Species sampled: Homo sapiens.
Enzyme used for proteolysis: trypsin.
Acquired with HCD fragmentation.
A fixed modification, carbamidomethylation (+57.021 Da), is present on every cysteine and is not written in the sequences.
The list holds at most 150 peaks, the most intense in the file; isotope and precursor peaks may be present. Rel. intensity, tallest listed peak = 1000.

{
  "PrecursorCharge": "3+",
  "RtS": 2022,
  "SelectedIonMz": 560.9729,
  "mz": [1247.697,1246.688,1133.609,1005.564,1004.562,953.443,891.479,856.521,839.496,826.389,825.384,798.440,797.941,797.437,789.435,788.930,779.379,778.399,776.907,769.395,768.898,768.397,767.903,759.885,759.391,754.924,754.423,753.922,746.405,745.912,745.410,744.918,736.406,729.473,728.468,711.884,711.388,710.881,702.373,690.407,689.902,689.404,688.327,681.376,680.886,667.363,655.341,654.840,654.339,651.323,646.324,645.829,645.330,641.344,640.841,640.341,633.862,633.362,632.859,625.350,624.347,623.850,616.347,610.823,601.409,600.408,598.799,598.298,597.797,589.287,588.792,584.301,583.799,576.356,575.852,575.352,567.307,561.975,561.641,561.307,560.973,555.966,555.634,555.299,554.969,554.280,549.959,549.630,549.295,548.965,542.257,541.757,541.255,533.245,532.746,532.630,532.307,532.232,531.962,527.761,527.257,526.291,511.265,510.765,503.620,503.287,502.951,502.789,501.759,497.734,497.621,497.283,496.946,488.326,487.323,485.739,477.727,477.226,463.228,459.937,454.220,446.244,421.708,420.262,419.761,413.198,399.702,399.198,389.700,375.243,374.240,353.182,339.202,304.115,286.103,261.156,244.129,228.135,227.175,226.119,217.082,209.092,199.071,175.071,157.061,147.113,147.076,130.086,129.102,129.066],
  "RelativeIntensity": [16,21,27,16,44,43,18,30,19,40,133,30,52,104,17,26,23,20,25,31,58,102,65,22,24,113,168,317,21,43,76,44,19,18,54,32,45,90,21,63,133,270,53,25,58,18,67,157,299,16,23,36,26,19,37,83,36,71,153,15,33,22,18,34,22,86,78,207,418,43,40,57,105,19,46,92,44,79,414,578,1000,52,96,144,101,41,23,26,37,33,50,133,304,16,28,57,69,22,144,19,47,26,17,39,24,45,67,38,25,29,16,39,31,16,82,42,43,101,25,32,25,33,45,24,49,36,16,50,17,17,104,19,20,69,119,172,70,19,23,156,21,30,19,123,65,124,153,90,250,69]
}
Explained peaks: 147.11 -> y1, 261.16 -> y2, 374.24 -> y3, 487.32 -> y4, 600.41 -> y5, 728.47 -> y6, 856.52 -> y7, 575.35 -> y9 2+, 632.86 -> y10 2+, 689.40 -> y11 2+, 459.94 -> y11 3+, 753.92 -> y12 2+, 502.95 -> y12 3+, 797.44 -> y13 2+, 531.96 -> y13 3+, 175.07 -> b2, 304.12 -> b3, 688.33 -> b6, 825.38 -> b7, 413.20 -> b7 2+, 953.44 -> b8, 477.23 -> b8 2+, 541.26 -> b9 2+, 597.80 -> b10 2+, 654.34 -> b11 2+, 710.88 -> b12 2+, 767.90 -> b13 2+, 129.10 -> y1-H2O, 130.09 -> y1-NH3, 244.13 -> y2-NH3, 839.50 -> y7-NH3, 623.85 -> y10-H2O 2+, 624.35 -> y10-NH3 2+, 680.89 -> y11-NH3 2+, 744.92 -> y12-H2O 2+, 745.41 -> y12-NH3 2+, 788.93 -> y13-NH3 2+, 157.06 -> b2-H2O, 286.10 -> b3-H2O, 532.75 -> b9-NH3 2+, 588.79 -> b10-H2O 2+, 589.29 -> b10-NH3 2+, 645.33 -> b11-H2O 2+, 645.83 -> b11-NH3 2+, 702.37 -> b12-NH3 2+, 759.39 -> b13-NH3 2+, 147.08 -> a2, 554.97 -> parent-H2O 3+, 555.30 -> parent-NH3 3+, 560.97 -> parent 3+, 199.07 -> int(SE-H2O), 217.08 -> int(SE), 227.18 -> int(LL), 228.14 -> int(LN), 375.24 -> y3 isotope, 477.73 -> b8 2+ isotope, 488.33 -> y4 isotope, 503.29 -> y12 3+ isotope, 503.62 -> y12 3+ 2nd isotope, 533.25 -> b9-NH3 2+ isotope, 541.76 -> b9 2+ isotope, 542.26 -> b9 2+ 2nd isotope, 555.63 -> parent-NH3 3+ isotope, 555.97 -> parent-NH3 3+ 2nd isotope, 561.31 -> parent 3+ isotope, 561.64 -> parent 3+ 2nd isotope, 561.98 -> parent 3+ 3rd isotope, 575.85 -> y9 2+ isotope, 576.36 -> y9 2+ 2nd isotope, 598.30 -> b10 2+ isotope, 598.80 -> b10 2+ 2nd isotope, 601.41 -> y5 isotope, 633.36 -> y10 2+ isotope, 633.86 -> y10 2+ 2nd isotope, 654.84 -> b11 2+ isotope, 655.34 -> b11 2+ 2nd isotope, 689.90 -> y11 2+ isotope, 690.41 -> y11 2+ 2nd isotope, 711.39 -> b12 2+ isotope, 711.88 -> b12 2+ 2nd isotope, 729.47 -> y6 isotope, 745.91 -> y12-NH3 2+ isotope, 754.42 -> y12 2+ isotope, 754.92 -> y12 2+ 2nd isotope, 789.44 -> y13-NH3 2+ isotope, 797.94 -> y13 2+ isotope, 798.44 -> y13 2+ 2nd isotope, 826.39 -> b7 isotope
Candidate: SSELDRHQQLLLNK (confident, 99%)
Formula: C71H121N23O24
Monoisotopic mass: 1679.8955 Da
Explained intensity: 81%
Bonds covered: 13 of 13
Protein match: RWD domain-containing protein 2A (RWDD2A, Q9UIY3)
Location: 91-104
Organism: Homo sapiens
Observed mass: 1679.897 Da
Residues the ladder does not order: none